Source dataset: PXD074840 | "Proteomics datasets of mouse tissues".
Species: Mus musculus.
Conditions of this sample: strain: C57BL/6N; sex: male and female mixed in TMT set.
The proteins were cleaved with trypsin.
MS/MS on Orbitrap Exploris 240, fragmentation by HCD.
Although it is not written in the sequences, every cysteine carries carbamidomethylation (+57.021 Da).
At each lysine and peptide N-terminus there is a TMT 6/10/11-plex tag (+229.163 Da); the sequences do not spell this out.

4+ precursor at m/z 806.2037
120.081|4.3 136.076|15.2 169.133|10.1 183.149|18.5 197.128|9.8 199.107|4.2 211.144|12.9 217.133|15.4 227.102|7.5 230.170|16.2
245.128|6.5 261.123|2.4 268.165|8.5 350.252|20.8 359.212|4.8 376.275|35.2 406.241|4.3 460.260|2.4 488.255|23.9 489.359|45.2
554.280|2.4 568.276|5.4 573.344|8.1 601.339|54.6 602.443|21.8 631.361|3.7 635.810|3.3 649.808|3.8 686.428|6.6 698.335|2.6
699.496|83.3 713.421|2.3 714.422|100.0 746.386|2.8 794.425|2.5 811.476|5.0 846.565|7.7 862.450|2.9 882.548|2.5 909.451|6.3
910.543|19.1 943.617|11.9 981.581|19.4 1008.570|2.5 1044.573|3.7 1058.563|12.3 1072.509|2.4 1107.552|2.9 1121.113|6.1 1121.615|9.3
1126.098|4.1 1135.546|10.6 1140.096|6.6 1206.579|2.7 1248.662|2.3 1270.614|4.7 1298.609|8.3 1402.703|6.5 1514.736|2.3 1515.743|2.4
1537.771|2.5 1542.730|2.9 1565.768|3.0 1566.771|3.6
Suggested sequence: EEIIPVAPEYDKSGEYPFPLIK
Est. probability: 0.99
Calculated monoisotopic mass: 3220.7880 Da | Error: -0.7 ppm | Share of listed intensity explained: 86% | Backbone bonds with an ion: 14 of 21 | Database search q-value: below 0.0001 | Protein: Medium-chain specific acyl-CoA dehydrogenase, mitochondrial (Acadm, P45952) | Protein positions: 58-79 | Neutral mass: 3220.786 Da
Fragment ions: 120.081: immonium F, 136.076: immonium Y, 169.133: int PV-CO, 183.149: int IP-CO, 197.128: int PV, 199.107: int PE-CO, 211.144: int IP, 217.133: int PF-CO, 227.102: int PE, 230.170: whole tag, 245.128: int PF, 261.123: int YP, 268.165: int PVA, 350.252: y4++, 359.212: b1, 376.275: y1, 460.260: a2, 488.255: b2, 489.359: y2, 573.344: a3, 601.339: b3, 602.443: y3, 631.361: int KSGE, 686.428: a4, 699.496: y4, 714.422: b4, 811.476: b5, 846.565: y5, 862.450: int PEYDK, 882.548: a6, 910.543: b6, 943.617: y6, 981.581: b7, 1058.563: b15++, 1121.113: y15++, 1121.615: y15++ isotope, 1140.096: b16++